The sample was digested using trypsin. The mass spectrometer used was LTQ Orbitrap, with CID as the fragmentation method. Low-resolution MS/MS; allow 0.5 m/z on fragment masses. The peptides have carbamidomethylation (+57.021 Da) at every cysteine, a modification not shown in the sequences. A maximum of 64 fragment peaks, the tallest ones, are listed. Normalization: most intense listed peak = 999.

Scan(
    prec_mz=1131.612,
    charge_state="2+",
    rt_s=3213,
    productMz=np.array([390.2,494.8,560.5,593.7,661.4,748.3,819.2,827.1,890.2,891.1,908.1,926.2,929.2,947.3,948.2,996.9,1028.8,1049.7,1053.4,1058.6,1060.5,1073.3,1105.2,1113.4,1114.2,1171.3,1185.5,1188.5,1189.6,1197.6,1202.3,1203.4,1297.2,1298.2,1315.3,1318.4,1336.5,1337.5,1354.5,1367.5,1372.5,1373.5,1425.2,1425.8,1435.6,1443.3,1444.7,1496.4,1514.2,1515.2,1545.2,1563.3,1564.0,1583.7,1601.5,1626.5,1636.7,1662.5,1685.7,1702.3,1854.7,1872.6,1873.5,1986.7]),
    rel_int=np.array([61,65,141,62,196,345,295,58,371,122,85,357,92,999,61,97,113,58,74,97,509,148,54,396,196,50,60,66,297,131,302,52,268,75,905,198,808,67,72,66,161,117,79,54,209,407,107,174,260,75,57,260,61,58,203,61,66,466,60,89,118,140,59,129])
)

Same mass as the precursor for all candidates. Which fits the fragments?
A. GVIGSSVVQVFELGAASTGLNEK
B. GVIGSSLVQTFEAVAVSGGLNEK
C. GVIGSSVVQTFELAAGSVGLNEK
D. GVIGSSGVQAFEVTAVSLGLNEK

Option A. Matched ions (b and y): 25 for A, 6 for B, 11 for C and 6 for D.

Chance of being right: 0.99
Explained peaks:
  390.2 y3
  661.4 y6
  748.3 y7
  819.2 y8
  890.2 y9
  947.3 y10
  1060.5 y11
  1189.6 y12
  1336.5 y13
  1435.6 y14
  1662.5 y16
  996.9 y20^2
  1053.4 y21^2
  827.1 b9
  926.2 b10
  1073.3 b11
  1202.3 b12
  1315.3 b13
  1372.5 b14
  1601.5 b17
  1872.6 b20
  1986.7 b21
  929.2 y10-H2O
  1171.3 y12-H2O
  1318.4 y13-H2O
  908.1 b10-H2O
  1185.5 b12-NH3
  1354.5 b14-H2O
  1583.7 b17-H2O
  1685.7 b18-NH3
  1854.7 b20-H2O
  891.1 y9 iso1
  948.2 y10 iso1
  1203.4 b12 iso1
  1337.5 y13 iso1
  1373.5 b14 iso1
  1873.5 b20 iso1